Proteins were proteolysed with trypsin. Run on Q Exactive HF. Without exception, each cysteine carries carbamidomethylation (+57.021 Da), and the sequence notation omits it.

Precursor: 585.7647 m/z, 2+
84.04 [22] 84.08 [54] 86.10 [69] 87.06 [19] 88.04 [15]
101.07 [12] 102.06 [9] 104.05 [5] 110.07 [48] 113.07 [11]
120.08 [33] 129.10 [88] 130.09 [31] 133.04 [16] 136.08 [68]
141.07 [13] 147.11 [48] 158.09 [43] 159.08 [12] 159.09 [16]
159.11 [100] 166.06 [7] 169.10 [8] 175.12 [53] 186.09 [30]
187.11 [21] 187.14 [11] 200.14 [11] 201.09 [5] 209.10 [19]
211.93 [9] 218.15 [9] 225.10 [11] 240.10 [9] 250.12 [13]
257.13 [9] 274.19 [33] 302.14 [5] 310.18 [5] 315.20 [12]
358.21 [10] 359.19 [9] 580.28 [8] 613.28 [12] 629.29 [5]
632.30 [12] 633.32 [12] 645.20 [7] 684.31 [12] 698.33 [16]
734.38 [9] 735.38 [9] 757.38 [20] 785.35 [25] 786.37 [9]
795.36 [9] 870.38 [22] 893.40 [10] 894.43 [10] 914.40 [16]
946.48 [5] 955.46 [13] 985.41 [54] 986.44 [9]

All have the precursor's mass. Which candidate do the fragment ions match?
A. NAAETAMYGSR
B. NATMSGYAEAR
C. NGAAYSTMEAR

A = NAAETAMYGSR. b and y ions matched: 7 for A, 2 for B and 1 for C.

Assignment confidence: high
Assigned peaks: 136.08 (imm. Y) | 175.12 (y1) | 158.09 (a2) | 186.09 (b2) | 785.35 (y7) | 84.04 (imm. E-H2O) | 87.06 (a1) | 914.40 (y8) | 684.31 (y6) | 613.28 (y5) | 257.13 (b3) | 102.06 (imm. E) | 240.10 (b3-NH3) | 104.05 (imm. M) | 302.14 (int(AET))